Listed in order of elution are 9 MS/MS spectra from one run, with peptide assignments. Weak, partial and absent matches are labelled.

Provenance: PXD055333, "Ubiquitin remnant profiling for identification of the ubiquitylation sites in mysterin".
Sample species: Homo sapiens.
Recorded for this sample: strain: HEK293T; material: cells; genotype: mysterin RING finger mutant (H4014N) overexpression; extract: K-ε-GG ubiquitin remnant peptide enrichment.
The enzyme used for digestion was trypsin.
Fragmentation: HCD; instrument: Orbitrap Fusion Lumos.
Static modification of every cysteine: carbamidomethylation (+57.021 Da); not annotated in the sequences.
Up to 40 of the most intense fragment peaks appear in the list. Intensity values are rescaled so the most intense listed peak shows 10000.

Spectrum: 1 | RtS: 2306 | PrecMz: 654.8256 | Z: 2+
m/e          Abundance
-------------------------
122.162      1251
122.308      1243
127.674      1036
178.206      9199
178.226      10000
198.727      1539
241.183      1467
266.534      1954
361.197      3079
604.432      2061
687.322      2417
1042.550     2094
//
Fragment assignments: 361.20 y2; 687.32 y5; 1042.55 y7
Hits: {"EHIK(gg)NPDWR": 0.90}
PTMs: a diglycine remnant of ubiquitin on K4; Precursor error: -0.3 ppm; Bonds covered: 3 of 8; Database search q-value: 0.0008

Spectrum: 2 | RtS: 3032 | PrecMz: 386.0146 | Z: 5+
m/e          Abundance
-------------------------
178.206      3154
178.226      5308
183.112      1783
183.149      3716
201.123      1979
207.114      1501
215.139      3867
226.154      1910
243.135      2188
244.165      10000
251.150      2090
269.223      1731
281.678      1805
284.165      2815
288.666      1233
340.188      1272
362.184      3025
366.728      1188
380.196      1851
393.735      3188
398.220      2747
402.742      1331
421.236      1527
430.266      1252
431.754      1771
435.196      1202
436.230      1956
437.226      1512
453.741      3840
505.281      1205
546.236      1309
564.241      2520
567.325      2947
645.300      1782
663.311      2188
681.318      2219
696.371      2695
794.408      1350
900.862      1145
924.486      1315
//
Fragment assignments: 244.17 y2; 430.27 y4; 567.33 y5; 284.17 y5²⁺; 696.37 y6; 398.22 y7²⁺; 924.49 y8; 243.14 b2; 226.15 y2-H2O; 453.74 y8-H2O²⁺; 215.14 a2; 340.19 internal-PIE; 437.23 internal-HGK(gg)
Hits: {"IELHGK(gg)PIEVEHSVPK": 0.90}
PTMs: a diglycine remnant of ubiquitin on K6; Precursor error: -0.2 ppm; Bonds covered: 7 of 15; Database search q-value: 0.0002

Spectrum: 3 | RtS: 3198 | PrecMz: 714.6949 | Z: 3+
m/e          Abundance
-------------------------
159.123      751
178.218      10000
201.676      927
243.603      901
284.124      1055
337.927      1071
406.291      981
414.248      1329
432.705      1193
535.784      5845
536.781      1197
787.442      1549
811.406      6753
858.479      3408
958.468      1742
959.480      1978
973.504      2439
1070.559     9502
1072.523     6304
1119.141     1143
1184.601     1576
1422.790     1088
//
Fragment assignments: 787.44 y6; 858.48 y7; 973.50 y8; 1070.56 y9; 535.78 y9²⁺; 1184.60 y10; 414.25 b4; 811.41 b8; 958.47 b9; 1072.52 b10; 284.12 internal-PDA
Hits: {"GTVRPANDFNPDADAK(gg)ALR": 0.90}
PTMs: a diglycine remnant of ubiquitin on K16; Precursor error: +0.7 ppm; Bonds covered: 7 of 18; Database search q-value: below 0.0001

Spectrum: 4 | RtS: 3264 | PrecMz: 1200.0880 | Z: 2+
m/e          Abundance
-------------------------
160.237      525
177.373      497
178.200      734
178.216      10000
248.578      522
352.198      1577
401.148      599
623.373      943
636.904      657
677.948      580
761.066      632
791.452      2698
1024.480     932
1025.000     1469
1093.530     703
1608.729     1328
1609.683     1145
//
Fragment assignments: 623.37 y4; 791.45 y6; 1024.48 y17²⁺; 352.20 b3; 1608.73 b14
Hits: {"TLHPLLEDGCIEDDPAPHK(gg)K": 0.55}

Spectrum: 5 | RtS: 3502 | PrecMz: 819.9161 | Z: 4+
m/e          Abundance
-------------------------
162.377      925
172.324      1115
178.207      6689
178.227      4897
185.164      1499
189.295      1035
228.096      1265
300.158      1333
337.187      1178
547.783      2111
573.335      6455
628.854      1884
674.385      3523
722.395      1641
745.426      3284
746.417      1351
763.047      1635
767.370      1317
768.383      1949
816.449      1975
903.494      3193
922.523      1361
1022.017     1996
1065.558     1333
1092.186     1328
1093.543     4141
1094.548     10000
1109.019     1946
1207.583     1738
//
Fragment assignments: 573.34 y4; 674.39 y5; 745.43 y6; 816.45 y7; 903.49 y8; 768.38 b21³⁺; 185.16 a2
Hits: {"VLQQKLEAIEDDSVKETDSSSASAATPSK(gg)K": 0.55, "VLQQKLEAIEDDSVKETDSSSASAATPSKK(gg)": 0.05}
Positional isomers that this scan does not fully resolve.

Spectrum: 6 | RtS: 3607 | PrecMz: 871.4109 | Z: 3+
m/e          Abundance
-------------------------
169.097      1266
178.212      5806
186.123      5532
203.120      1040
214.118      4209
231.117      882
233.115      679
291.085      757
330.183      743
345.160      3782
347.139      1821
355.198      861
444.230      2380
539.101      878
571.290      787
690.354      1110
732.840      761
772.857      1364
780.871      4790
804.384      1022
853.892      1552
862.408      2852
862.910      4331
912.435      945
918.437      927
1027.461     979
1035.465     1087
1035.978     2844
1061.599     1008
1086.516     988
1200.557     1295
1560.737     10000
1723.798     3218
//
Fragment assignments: 690.35 y6; 918.44 y8; 1560.74 y13; 780.87 y13²⁺; 1723.80 y14; 862.41 y14²⁺; 1035.47 y17²⁺; 214.12 b2; 345.16 b3; 444.23 b4; 853.89 y14-NH3²⁺; 186.12 a2; 203.12 internal-VM-CO; 231.12 internal-VM; 330.18 internal-VMV; 347.14 internal-VSC; 862.91 y14²⁺ M+1
Hits: {"NVMVVSCVYPSSEK(gg)NNSNSLNR": 0.90}
PTMs: a diglycine remnant of ubiquitin on K14; Precursor error: -0.4 ppm; Bonds covered: 8 of 21; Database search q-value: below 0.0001

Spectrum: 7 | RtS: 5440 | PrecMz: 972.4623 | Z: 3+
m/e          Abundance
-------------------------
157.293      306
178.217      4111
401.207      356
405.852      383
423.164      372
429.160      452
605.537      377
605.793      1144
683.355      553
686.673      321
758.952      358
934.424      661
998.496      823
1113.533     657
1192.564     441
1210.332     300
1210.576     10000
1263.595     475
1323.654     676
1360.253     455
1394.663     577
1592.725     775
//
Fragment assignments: 683.36 y5; 998.50 y8; 1113.53 y9; 1210.58 y10; 605.79 y10²⁺; 1323.65 y11; 401.21 b3; 934.42 b7; 1263.60 b10; 1592.73 b13; 1192.56 y10-H2O; 429.16 internal-PDTD
Hits: {"GTK(gg)QEEFESIEEALPDTDVLYMTR": 0.90}
PTMs: a diglycine remnant of ubiquitin on K3; Precursor error: +3.7 ppm; Bonds covered: 8 of 23; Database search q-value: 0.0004

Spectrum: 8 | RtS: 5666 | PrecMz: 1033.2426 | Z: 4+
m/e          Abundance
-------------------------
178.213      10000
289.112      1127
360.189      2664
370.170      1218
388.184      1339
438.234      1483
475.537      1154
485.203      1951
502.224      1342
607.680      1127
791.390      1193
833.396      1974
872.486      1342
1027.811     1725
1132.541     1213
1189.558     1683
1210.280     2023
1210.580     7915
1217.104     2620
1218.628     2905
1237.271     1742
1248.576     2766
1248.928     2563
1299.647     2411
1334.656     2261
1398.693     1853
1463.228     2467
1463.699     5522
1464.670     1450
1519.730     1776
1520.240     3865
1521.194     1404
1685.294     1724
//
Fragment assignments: 438.23 y3; 1217.10 y19²⁺; 1398.69 y22²⁺; 1519.73 y24²⁺; 289.11 b4; 388.18 b5; 502.22 b6; 791.39 y6-NH3; 370.17 b5-H2O; 485.20 b6-NH3; 360.19 a5; 1520.24 y24²⁺ M+1
Hits: {"SGSGVNPYCGLIEEAYGLDK(gg)IEFLQSHENQEIYQK": 0.60}

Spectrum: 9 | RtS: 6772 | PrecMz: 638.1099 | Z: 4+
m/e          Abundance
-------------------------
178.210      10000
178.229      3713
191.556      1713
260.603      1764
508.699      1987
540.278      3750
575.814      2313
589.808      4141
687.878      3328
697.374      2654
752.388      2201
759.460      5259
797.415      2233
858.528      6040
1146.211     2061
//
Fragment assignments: 759.46 y7; 858.53 y8; 540.28 b9²⁺; 589.81 b10²⁺; 687.88 b12-H2O²⁺; 752.39 b13-H2O²⁺
Hits: {"TK(gg)VHAELADVLTEAVVDSILAIK": 0.60}